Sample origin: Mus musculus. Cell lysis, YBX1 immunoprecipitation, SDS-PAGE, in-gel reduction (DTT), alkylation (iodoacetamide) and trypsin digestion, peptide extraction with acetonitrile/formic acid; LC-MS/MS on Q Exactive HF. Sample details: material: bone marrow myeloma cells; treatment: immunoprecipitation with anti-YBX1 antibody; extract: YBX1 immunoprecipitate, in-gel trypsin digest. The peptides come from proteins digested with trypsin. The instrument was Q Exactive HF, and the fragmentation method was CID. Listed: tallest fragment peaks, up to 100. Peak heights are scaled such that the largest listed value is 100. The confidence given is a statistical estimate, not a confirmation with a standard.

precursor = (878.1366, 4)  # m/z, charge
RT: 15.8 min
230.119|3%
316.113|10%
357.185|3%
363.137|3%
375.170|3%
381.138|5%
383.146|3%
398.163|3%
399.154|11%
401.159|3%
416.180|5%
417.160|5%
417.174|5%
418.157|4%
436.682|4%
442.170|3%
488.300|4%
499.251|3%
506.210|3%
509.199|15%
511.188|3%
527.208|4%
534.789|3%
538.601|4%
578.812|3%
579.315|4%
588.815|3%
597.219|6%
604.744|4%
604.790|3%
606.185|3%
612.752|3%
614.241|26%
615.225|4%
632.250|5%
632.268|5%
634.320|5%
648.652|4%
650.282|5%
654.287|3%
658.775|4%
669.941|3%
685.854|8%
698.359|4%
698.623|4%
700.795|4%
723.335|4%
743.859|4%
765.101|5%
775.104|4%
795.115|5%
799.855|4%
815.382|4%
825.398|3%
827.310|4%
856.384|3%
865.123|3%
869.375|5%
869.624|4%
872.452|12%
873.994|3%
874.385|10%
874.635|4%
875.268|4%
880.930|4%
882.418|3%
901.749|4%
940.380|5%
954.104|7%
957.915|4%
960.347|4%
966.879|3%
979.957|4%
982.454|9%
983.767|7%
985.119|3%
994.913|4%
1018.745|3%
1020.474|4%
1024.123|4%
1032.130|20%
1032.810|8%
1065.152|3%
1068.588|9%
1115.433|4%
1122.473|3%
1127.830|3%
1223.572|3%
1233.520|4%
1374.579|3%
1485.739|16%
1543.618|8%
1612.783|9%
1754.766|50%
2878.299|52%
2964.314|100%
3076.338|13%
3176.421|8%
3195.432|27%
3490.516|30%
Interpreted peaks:
y7: 872.45
y9: 1068.59
y9(2+): 534.79
y12(2+): 685.85
y13: 1485.74
y14(3+): 538.60
y15(2+): 880.93
y21(3+): 815.38
y25: 2878.30
b3: 316.11
b4: 417.16
b6: 632.25
y27-17: 3076.34
y28-18: 3176.42
b4-18: 399.15
b5-18: 527.21
b6-18: 614.24
b6-17: 615.23
b17-17(2+): 940.38
b25-18(2+): 1374.58
internal GETQ: 416.18
internal SQSD: 418.16
What it could be:
#1 EGETQSGTFEHESQSDFQN[Deamidated]SQSPVQEQDKPK | 85%
#2 another sequence or form | 15%
Modified residues: deamidation on N19
Chemical formula: C145H217N41O61
Explained intensity: 28%
From protein: RNA binding motif protein 6 (Rbm6, S4R1W5)
Protein's organism: Mus musculus
Precursor neutral mass: 3508.517 Da